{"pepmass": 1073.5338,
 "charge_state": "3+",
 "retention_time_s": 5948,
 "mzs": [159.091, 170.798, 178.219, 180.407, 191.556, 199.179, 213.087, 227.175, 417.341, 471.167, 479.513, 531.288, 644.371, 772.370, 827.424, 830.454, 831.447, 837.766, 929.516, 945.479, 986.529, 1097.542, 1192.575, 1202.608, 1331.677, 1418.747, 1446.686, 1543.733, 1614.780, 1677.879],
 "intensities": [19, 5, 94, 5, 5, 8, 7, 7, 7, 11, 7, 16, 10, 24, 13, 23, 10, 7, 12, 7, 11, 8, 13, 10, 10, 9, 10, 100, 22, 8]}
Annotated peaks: 159.091 imm(W); 199.179 a2; 213.087 int(PD); 227.175 b2; 531.288 y4; 644.371 y5; 772.370 y13++; 830.454 y6; 929.516 y7; 986.529 y8; 1192.575 b10; 1202.608 y10; 1331.677 y11; 1418.747 b12; 1446.686 y12; 1543.733 y13; 1614.780 y14
Possible peptides:
#1 LLSASMDK[GG]TMILWAPDEESGVWLEQVR: 0.99
PTMs: a diglycine remnant of ubiquitin on K8
Monoisotopic mass: 3217.5788 Da
Error: +0.2 ppm
Backbone bonds with an ion: 13 of 26
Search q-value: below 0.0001
Protein: Elongator complex protein 2 (ELP2, Q6IA86)
Organism: Homo sapiens
Neutral mass: 3217.580 Da

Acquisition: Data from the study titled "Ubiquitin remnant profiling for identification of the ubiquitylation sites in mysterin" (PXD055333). Sampled organism(s): Homo sapiens. Protein digestion was performed with trypsin. Run on Orbitrap Fusion Lumos, fragmented with HCD.